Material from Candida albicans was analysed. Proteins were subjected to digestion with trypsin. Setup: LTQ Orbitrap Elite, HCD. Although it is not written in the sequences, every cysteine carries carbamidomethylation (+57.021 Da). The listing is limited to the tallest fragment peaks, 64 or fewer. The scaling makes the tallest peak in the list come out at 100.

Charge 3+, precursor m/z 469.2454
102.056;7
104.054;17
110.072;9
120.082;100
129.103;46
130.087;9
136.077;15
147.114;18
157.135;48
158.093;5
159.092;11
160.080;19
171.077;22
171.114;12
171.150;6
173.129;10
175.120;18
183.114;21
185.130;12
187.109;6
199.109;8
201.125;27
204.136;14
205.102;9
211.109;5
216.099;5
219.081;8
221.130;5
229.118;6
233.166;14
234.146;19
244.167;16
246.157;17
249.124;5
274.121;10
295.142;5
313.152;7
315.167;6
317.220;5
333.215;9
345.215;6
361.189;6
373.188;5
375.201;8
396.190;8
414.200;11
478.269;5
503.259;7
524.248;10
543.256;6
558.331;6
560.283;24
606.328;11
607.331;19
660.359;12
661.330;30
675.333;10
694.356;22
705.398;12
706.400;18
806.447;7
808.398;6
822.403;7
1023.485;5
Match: ALPTNTFTGQEAR
Certainty: 99%
Next best: n/a
Matched intensity: 37%; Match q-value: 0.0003; Species: Candida albicans; Order not shown by the fragments: A1-L2, P3-T4, N5-T6
Fragment annotation:
102.056 immonium E
120.082 immonium F
157.135 a2
158.093 y1-NH3
175.120 y1
185.130 b2
246.157 y2
295.142 PTN-H2O internal
313.152 PTN internal
375.201 y3
396.190 y7-NH3++
414.200 PTNT internal
503.259 y4
543.256 y5-NH3
560.283 y5
661.330 y6
808.398 y7
1023.485 y9